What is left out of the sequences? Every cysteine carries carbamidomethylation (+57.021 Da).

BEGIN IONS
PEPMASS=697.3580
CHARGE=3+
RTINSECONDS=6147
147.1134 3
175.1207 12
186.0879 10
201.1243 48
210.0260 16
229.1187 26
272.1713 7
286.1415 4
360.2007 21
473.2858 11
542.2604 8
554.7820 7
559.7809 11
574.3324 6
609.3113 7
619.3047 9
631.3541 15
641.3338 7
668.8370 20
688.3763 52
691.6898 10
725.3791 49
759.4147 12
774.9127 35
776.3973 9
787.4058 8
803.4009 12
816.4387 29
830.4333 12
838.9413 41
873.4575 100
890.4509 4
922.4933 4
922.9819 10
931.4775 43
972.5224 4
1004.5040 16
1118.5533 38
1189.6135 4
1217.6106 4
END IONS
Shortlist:
1. DLGQQVIVENVGGAGGTLGAGR and a sodium ion in place of a proton (+21.982 Da), position not fixed by the fragments [0.90]
Measured neutral mass: 2089.052 Da
Assignments:
ion	m/z
y(1)	175.1207
y(4)	360.2007
y(5)	473.2858
y(6)	574.3324
y(7)	631.3541
y(8)	688.3763
y(9)	759.4147
y(10)	816.4387
y(11)	873.4575
y(12)	972.5224
y(14)++	619.3047
y(15)++	668.8370
y(16)++	725.3791
y(17)++	774.9127
y(18)++	838.9413
y(20)++	931.4775
b(2)	229.1187
b(3)	286.1415
b(5)	542.2604
b(6)	641.3338
b(9)	1004.5040
b(10)	1118.5533
b(11)	1217.6106
y(18)-NH3++	830.4333
a(2)	201.1243
p-NH3+++	691.6898
int(GQ)	186.0879

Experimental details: Enzymatic digestion was performed using trypsin. MS instrument: Q Exactive.